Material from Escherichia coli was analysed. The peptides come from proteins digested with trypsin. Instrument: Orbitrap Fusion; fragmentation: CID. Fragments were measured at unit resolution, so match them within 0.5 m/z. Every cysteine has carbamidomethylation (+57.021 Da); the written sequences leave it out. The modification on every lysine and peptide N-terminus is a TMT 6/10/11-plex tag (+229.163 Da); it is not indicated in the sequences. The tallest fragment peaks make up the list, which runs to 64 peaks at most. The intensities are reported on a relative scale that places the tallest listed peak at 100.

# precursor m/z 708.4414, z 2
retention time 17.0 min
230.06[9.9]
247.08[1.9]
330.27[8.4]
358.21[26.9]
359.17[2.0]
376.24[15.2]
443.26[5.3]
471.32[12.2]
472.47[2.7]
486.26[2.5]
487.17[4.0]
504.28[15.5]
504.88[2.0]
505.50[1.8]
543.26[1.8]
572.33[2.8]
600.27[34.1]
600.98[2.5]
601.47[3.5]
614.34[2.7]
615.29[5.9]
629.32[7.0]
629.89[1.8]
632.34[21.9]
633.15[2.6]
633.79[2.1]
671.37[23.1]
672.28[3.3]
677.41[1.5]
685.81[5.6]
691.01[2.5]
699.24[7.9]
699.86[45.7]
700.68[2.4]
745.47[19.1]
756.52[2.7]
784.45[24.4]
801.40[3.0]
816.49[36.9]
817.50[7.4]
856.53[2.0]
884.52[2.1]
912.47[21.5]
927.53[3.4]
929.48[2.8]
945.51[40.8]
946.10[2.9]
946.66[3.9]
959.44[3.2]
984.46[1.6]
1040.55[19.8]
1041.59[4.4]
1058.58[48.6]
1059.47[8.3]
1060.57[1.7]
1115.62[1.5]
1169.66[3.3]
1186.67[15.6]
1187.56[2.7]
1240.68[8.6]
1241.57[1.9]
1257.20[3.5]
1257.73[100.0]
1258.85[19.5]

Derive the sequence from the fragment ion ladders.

The precursor is at m/z 708.4414, its charge is 2+, and its neutral mass is 1414.868 Da.

y fragments, read from the C-terminus, starting with one water and one proton (19.018):
y1 376.24: +357.22 = K(+229.16)
y2 504.28: +128.04 = Q
y3 632.34: +128.06 = Q
y4 745.47: +113.13 = L/I
y5 816.49: +71.02 = A
y6 945.51: +129.02 = E
y7 1058.58: +113.07 = L/I
From the final y ion to the full peptide (MH+): 357.30 = Q with the terminal +229.16

b ladder, read from the N-terminal end, beginning with a proton (1.007):
b1 358.21: +357.20 = Q with the terminal +229.16
b2 471.32: +113.11 = L/I
b3 600.27: +128.95 = E
b4 671.37: +71.10 = A
b5 784.45: +113.08 = L/I
b6 912.47: +128.02 = Q
b7 1040.55: +128.08 = Q
From the last b ion up to MH+ less water: 357.31 = K(+229.16)

The peptide matched here is QIEALQQK; its mass is calculated as 1414.855 Da. Note that the steps do not separate L from I.

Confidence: secure
Ions assigned: 330.27 = a1, 358.21 = b1, 376.24 = y1, 443.26 = a2, 471.32 = b2, 472.47 = b2 isotope, 486.26 = y2-H2O, 504.28 = y2, 572.33 = a3, 600.27 = b3, 614.34 = y3-H2O, 615.29 = y3-NH3, 632.34 = y3, 633.15 = y3 isotope, 671.37 = b4, 672.28 = b4 isotope, 699.86 = parent-H2O 2+, 745.47 = y4, 756.52 = a5, 784.45 = b5, 816.49 = y5, 817.50 = y5 isotope, 884.52 = a6, 912.47 = b6, 927.53 = y6-H2O, 945.51 = y6, 1040.55 = b7, 1058.58 = y7, 1059.47 = y7 isotope